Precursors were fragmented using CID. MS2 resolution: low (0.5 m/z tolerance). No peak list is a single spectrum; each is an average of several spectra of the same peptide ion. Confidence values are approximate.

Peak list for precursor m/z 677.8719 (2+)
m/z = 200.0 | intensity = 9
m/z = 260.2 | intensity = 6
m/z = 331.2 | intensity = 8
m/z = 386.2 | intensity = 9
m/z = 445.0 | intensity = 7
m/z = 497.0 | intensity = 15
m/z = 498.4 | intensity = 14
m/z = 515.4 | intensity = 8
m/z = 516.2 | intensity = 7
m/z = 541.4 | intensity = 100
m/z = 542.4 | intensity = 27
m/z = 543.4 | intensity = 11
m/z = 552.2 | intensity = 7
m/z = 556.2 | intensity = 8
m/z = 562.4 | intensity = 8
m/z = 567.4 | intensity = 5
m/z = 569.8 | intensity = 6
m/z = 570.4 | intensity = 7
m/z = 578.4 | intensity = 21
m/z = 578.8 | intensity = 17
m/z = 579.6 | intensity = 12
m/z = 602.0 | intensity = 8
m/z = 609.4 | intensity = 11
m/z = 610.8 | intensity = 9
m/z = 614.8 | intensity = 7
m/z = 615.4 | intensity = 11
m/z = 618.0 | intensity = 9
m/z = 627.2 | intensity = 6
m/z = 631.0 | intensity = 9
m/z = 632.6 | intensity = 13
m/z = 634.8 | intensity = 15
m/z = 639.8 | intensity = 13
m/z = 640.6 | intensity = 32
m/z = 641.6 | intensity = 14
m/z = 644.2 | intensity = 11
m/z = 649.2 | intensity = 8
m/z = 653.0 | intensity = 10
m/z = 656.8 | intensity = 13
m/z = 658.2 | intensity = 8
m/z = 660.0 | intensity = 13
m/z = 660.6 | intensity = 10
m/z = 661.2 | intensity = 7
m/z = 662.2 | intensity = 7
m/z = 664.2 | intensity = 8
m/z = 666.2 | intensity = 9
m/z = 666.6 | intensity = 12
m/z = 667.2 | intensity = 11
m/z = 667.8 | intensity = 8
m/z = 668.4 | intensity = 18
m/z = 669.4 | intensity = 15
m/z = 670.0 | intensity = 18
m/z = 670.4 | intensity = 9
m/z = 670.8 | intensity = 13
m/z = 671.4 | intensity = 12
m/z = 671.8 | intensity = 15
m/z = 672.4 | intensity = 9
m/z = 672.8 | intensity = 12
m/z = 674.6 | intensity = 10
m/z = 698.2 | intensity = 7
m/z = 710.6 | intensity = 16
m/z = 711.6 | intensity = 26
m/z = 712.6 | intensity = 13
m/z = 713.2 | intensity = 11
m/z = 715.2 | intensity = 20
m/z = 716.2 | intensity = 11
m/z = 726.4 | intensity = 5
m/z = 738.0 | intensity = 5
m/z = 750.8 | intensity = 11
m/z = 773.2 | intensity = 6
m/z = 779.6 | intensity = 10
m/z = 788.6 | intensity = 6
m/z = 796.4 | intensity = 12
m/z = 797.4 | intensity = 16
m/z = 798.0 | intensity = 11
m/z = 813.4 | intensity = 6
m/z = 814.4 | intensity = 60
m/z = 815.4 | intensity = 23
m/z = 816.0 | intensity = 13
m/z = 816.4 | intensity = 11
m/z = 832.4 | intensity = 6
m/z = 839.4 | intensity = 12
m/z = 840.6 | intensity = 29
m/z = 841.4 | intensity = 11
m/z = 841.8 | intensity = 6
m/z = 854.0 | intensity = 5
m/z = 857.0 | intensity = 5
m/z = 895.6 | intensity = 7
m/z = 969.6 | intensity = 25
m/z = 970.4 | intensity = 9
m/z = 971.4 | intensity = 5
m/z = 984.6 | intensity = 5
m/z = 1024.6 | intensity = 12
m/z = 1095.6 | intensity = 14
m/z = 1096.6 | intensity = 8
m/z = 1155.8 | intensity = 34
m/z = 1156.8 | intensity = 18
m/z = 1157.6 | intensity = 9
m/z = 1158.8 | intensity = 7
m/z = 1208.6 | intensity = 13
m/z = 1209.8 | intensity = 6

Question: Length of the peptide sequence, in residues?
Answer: Peptide length = 12 residues.

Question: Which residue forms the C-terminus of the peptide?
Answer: Lysine, written K.

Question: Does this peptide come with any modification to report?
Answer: No modification to report.

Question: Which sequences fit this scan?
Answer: AQWEEAVPLALK
Match probability: 99%
Other contenders: n/a

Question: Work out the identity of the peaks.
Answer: 200.0 [b2], 260.2 [y2], 331.2 [y3], 386.2 [b3], 515.4 [b4], 541.4 [y5], 542.4 [y5 M+1], 578.4 [y10(2+)], 627.2 [b5-17], 640.6 [y6], 641.6 [y6 M+1], 644.2 [b5], 698.2 [b6-17], 711.6 [y7], 712.6 [y7 M+1], 715.2 [b6], 716.2 [b6 M+1], 796.4 [b7-18], 797.4 [b7-17], 814.4 [b7], 815.4 [b7 M+1], 840.6 [y8], 841.4 [y8 M+1], 969.6 [y9], 970.4 [y9 M+1], 1024.6 [b9], 1095.6 [b10], 1096.6 [b10 M+1], 1155.8 [y10], 1156.8 [y10 M+1], 1208.6 [b11]